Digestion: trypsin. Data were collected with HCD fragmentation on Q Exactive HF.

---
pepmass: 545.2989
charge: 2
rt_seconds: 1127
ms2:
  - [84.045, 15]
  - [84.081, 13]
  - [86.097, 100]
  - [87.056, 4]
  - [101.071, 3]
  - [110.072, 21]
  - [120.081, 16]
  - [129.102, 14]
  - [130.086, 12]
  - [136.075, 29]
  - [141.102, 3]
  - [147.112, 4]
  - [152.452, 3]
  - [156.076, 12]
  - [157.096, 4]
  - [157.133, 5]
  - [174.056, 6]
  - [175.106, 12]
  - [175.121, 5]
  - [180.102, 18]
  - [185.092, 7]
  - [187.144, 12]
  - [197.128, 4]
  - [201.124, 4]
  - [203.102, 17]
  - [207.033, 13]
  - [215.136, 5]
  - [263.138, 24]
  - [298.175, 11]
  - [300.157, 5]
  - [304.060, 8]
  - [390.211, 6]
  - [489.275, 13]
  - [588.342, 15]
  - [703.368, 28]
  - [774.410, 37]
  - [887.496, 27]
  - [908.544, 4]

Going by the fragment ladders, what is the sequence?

The precursor has m/z 545.2989 and charge 2+, which gives a neutral mass of 1088.583 Da.

Reading from the C-terminal end, the y series starts at water plus a proton (19.018):
y1 175.121: +156.103 = R
y? 390.211: +215.090 = a gap that fits N + T, or Q + S (order open)
y? 489.275: +99.064 = V
y? 588.342: +99.067 = V
y? 703.368: +115.026 = D
y? 774.410: +71.042 = A
y? 887.496: +113.086 = L/I
Subtract the last y ion from the whole peptide (MH+): 202.09 = a gap that fits A + M, or T + T (order open)

Sequence with mass gaps: (202.09 Da)LADVV(215.090 Da)R. Each L may be isoleucine.

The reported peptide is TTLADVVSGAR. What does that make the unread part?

- TT: calculated 202.095, observed 202.09
- SGA: calculated 215.091, observed 215.090
Its calculated mass is 1088.583 Da, and the precursor gives 1088.583.

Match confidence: secure, 99%
Peak assignments:
86.097: immonium L/I
774.410: y(8)
703.368: y(7)
887.496: y(9)
203.102: b(2)
588.342: y(6)
489.275: y(5)
175.106: a(2)
298.175: b(3)-H2O
185.092: b(2)-H2O
390.211: y(4)
300.157: int LAD
175.121: y(1)